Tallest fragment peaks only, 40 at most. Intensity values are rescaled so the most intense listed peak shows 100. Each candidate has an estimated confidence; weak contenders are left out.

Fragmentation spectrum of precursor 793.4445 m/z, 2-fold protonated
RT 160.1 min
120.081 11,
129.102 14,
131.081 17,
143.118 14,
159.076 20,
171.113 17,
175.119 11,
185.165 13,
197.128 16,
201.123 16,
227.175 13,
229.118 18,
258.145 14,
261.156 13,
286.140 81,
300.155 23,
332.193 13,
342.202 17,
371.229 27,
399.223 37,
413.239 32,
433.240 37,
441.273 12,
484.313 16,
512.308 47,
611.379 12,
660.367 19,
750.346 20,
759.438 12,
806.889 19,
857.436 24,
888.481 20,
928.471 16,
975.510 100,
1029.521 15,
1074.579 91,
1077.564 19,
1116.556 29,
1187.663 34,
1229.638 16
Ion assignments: 261.16 = y2 | 332.19 = y3 | 433.24 = y4 | 660.37 = y6 | 759.44 = y7 | 888.48 = y8 | 975.51 = y9 | 1074.58 = y10 | 1187.66 = y11 | 171.11 = b2 | 286.14 = b3 | 399.22 = b4 | 512.31 = b5 | 611.38 = b6 | 129.10 = y1-H2O | 143.12 = a2 | 258.15 = a3 | 371.23 = a4 | 484.31 = a5 | 201.12 = int(DL-CO) | 227.18 = int(LL) | 229.12 = int(DL) | 300.16 = int(ADL) | 342.20 = int(DLL) | 413.24 = int(ADLL) | 441.27 = int(DLLV)
Suggested sequence: VADLLVSEVNITANK
Estimated probability: 99%
Modifications: none; Calculated mass: 1584.8723 Da; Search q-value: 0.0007; Measured neutral mass: 1584.874 Da

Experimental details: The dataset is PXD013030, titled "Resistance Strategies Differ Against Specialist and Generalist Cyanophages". Sample conditions: organism: Synechococcus; treatment: cyanophage infection. The enzyme used for digestion was trypsin. Instrument and fragmentation method: Q Exactive, HCD.